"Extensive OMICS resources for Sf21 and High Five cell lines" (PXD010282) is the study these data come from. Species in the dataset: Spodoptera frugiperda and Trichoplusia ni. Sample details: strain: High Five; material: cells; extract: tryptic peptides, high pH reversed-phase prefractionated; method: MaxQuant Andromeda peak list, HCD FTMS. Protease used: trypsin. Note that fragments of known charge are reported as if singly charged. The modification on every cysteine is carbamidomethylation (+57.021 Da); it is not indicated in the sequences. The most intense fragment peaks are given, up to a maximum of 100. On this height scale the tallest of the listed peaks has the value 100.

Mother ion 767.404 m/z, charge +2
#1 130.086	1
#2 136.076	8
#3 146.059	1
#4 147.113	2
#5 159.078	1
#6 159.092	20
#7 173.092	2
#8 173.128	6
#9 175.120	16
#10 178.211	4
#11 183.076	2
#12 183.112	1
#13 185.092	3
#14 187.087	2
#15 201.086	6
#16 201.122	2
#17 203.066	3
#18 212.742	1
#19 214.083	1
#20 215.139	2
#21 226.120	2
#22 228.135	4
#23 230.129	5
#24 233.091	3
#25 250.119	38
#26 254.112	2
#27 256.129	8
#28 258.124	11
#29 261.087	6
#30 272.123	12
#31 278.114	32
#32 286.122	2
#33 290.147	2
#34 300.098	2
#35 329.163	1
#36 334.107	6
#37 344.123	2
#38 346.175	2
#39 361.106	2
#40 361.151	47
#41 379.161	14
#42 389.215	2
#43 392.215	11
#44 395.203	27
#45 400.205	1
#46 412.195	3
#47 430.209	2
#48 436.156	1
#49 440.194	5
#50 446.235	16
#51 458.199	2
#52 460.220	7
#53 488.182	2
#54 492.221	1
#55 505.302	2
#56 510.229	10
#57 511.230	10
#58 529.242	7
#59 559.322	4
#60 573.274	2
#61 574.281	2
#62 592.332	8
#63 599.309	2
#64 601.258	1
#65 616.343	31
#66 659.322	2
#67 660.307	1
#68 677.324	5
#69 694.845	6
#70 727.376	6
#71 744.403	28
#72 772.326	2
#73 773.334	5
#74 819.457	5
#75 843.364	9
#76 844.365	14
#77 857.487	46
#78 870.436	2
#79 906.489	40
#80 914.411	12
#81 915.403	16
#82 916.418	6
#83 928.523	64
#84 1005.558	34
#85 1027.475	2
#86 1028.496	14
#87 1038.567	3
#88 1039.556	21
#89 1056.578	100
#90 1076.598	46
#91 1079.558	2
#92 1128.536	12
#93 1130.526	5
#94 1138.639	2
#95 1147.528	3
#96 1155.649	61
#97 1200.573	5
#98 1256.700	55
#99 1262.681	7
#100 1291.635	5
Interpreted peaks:
175.120 → y1
290.147 → y2
389.215 → y3
446.235 → y4
559.322 → y5
616.343 → y6
744.403 → y7
857.487 → y8
928.523 → y9
1056.578 → y10
1155.649 → y11
1256.700 → y12
278.114 → b2
379.161 → b3
677.324 → b6
727.376 → y7-NH3
1038.567 → y10-H2O
1039.556 → y10-NH3
261.087 → b2-NH3
361.151 → b3-H2O
460.220 → b4-H2O
659.322 → b6-H2O
660.307 → b6-NH3
250.119 → a2
173.128 → internal TV-CO
183.112 → internal TV-H2O
201.122 → internal TV
228.135 → internal VQ
272.123 → internal GVD
136.076 → immonium Y
Interpretation: NYTVQALQGLGVDR
P(correct): 99%
Mods: none
Molecular formula: C66H108N20O22
Monoisotopic mass: 1532.7947 Da
Explained intensity: 59%
Backbone bonds with an ion: 12 of 13
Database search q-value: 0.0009
Stretches of unproven order: N1-Y2